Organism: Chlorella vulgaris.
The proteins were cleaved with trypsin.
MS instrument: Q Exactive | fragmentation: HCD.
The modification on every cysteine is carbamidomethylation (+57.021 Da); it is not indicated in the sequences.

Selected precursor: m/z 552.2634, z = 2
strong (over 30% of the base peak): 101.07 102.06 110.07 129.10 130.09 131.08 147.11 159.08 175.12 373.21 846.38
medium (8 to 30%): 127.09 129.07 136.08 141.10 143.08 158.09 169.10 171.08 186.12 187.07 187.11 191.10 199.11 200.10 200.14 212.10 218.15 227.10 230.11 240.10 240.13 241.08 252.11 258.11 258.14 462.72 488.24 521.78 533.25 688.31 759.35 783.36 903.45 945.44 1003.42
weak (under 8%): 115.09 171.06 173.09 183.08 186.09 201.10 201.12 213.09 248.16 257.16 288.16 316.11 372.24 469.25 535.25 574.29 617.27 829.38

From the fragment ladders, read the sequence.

From precursor m/z 552.2634 and charge 2+, the neutral mass comes to 1102.512 Da.

Take water plus a proton (19.018) as the start and read the y series from the C-terminus:
y1 147.11: +128.09 = K
y3 373.21: +226.10 = possibly E + P
y4 488.24: +115.03 = D
y5 617.27: +129.03 = E
y6 688.31: +71.04 = A
y7 759.35: +71.04 = A
y8 846.38: +87.03 = S
y9 945.44: +99.06 = V
The whole peptide (MH+) lies 158.08 above the last y ion, matching possibly A + S, or G + T

The b series goes from the N-terminus, and its starting value is a proton (1.007):
b2 159.08: +158.07 = possibly A + S, or G + T
b3 258.14: +99.06 = V

Combined: [158.07]VSAAED[226.10]K. These steps give only the mass of each gap.

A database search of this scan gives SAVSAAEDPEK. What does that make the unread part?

The gap of 158.07 is SA, calculated 158.069.
The gap of 226.10 is PE, calculated 226.095.
Total: 1102.514 Da calculated, 1102.512 Da from the precursor.

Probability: 99%
Peak identities: 102.06 is E immonium; 115.09 is internal AA-CO; 129.10 is y1-H2O; 130.09 is y1-NH3; 131.08 is a2; 143.08 is internal AA; 147.11 is y1; 159.08 is b2; 169.10 is internal VS-H2O; 187.11 is internal VS; 199.11 is internal PE-CO; 212.10 is internal SAA-H2O; 213.09 is internal DP; 227.10 is internal PE; 230.11 is internal SAA; 240.13 is b3-H2O; 258.14 is b3; 316.11 is internal AED; 373.21 is y3; 488.24 is y4; 617.27 is y5; 688.31 is y6; 759.35 is y7; 846.38 is y8; 945.44 is y9